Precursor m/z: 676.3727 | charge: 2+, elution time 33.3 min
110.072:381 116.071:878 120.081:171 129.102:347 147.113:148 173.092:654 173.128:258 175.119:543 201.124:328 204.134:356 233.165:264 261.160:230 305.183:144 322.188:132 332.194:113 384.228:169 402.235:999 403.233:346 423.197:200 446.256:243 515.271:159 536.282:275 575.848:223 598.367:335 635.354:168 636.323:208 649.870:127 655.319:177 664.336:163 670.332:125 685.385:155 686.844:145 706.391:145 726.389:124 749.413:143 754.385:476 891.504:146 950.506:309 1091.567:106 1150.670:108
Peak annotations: 147.11 y1 +K, 204.13 y2 +G, 305.18 y3 +T, 402.24 y4 +P, 891.50 y9, 446.26 y9^2, 261.16 b2 +LF, 332.19 b3 +A, 655.32 b6 +EHG, 754.39 b7 +V, 950.51 b9 +PV, 129.10 y1-H2O, 384.23 y4-H2O, 233.17 a2, 726.39 a7, 423.20 int EHGV, 110.07 Imm-H, 120.08 Imm-F
Possible peptides:
#1 LFAEHGVPVPTGK, 0.99
Formula: C63H98N16O17
Monoisotopic mass: 1350.7296 Da
Error: +0.9 ppm
Cleavages seen: 9 of 12
Source protein: Succinate--CoA ligase [ADP-forming] subunit beta (sucC, Q0RRK0)
Position in protein: 28-40

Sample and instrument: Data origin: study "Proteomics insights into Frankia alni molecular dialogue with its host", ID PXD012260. Sample origin: Frankia alni ACN14a. Experimental condition: strain: ACN14a. The digesting enzyme was trypsin. Instrument of acquisition: Q Exactive.